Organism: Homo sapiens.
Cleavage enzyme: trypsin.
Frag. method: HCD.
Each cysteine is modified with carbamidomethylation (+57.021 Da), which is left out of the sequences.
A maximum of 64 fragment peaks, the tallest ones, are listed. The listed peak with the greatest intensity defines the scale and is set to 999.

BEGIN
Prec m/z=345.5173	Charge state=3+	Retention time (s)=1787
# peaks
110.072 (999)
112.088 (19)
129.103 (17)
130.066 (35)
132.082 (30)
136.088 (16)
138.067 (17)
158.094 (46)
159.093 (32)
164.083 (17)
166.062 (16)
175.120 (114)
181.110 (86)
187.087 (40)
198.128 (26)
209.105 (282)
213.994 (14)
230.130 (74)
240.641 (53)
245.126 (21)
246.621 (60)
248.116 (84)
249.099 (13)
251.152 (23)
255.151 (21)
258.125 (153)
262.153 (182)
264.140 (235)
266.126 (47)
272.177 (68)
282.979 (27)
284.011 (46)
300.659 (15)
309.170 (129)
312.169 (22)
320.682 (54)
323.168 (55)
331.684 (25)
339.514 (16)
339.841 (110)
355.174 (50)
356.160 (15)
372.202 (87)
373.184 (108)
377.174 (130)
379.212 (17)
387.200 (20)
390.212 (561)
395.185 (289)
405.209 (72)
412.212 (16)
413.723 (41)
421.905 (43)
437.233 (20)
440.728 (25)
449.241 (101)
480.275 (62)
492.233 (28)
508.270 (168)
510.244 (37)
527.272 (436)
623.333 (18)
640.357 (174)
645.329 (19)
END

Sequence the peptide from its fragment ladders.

Since the precursor at m/z 345.5173 has charge 3+, its neutral mass is 1033.530 Da.

Take water plus a proton (19.018) as the start and read the y series from the C-terminus:
y1 175.120: +156.102 = R
y2 262.153: +87.033 = S
y3 390.212: +128.059 = Q
y4 527.272: +137.060 = H
y5 640.357: +113.085 = L/I
The whole peptide (MH+) lies 394.18 above the last y ion, matching a gap, left open

Reading the b ions from the N-terminus, with a proton (1.007) as the start:
b2 209.105: +208.098 = perhaps A + H (order unknown)
b3 395.185: +186.080 = W
b4 508.270: +113.085 = L/I
b5 645.329: +137.059 = H
End of the b ladder to MH+ - H2O: 371.20 = a gap, left open

These singly charged ions give only part of the sequence: {208.098}WLHQSR. L is written for L/I.

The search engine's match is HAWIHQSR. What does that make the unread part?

- HA: calculated 208.096, observed 208.098
Total: 1033.521 Da calculated, 1033.530 Da from the precursor.

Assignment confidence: very high
What each peak is: 175.120: y1 | 262.153: y2 | 390.212: y3 | 527.272: y4 | 264.140: y4 2+ | 640.357: y5 | 320.682: y5 2+ | 413.723: y6 2+ | 449.241: y7 2+ | 209.105: b2 | 395.185: b3 | 508.270: b4 | 645.329: b5 | 323.168: b5 2+ | 387.200: b6 2+ | 158.094: y1-NH3 | 245.126: y2-NH3 | 372.202: y3-H2O | 373.184: y3-NH3 | 510.244: y4-NH3 | 623.333: y5-NH3 | 312.169: y5-NH3 2+ | 405.209: y6-NH3 2+ | 440.728: y7-NH3 2+ | 377.174: b3-H2O | 181.110: a2 | 480.275: a4 | 339.514: precursor-H2O 3+ | 339.841: precursor-NH3 3+ | 230.130: internal AW-CO | 251.152: internal IH | 258.125: internal AW | 266.126: internal HQ | 379.212: internal IHQ | 437.233: internal WIH | 110.072: H immonium | 112.088: R-NH3 immonium | 159.093: W immonium